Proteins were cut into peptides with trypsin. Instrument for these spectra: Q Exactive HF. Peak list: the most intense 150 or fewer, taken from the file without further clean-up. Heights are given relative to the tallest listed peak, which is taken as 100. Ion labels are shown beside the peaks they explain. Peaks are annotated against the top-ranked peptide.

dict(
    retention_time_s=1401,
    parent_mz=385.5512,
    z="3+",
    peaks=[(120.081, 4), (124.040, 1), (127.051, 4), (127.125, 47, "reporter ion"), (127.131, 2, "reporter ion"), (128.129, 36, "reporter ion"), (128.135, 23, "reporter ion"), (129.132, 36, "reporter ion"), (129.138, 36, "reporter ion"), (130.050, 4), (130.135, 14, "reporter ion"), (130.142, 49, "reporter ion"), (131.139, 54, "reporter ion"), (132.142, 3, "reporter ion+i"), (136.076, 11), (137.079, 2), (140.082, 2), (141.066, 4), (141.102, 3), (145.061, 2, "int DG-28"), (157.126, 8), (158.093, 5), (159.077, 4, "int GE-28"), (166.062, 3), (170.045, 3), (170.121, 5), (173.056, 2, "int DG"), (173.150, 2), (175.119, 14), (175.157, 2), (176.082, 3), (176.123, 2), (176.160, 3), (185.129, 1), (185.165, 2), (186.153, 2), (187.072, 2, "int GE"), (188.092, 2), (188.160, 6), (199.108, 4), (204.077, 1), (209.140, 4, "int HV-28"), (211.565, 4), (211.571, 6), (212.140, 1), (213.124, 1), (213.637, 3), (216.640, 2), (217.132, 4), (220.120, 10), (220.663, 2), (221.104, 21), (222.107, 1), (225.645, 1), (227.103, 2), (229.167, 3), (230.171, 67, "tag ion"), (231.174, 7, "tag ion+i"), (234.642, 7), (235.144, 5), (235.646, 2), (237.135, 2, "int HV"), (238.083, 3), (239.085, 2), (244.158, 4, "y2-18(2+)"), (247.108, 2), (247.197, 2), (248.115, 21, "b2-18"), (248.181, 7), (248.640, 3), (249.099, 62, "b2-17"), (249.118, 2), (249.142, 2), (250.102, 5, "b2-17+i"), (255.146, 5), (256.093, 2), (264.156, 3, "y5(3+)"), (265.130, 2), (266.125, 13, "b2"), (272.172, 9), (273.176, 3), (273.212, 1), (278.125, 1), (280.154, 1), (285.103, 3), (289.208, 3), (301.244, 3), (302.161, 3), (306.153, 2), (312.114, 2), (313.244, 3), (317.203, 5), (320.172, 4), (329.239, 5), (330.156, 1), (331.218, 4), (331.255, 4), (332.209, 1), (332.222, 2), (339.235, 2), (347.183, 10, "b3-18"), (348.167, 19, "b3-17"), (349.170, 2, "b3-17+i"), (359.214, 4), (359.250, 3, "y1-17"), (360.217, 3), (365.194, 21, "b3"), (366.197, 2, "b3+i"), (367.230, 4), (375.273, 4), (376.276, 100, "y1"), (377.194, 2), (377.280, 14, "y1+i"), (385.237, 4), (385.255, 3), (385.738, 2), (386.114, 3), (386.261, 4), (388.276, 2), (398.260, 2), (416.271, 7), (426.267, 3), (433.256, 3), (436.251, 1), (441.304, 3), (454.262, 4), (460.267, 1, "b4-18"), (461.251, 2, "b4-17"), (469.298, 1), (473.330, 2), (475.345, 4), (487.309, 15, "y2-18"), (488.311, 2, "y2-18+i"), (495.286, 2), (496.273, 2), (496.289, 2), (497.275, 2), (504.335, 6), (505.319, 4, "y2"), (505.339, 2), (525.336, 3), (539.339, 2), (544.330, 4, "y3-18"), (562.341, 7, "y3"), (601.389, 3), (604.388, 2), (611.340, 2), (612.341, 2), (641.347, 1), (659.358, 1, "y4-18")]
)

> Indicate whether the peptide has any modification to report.
Yes; a TMT 6/10/11-plex tag on K8.

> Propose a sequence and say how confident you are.
QHVIDGEK(+229.16)
Confidence: 0.98
Other contenders: none found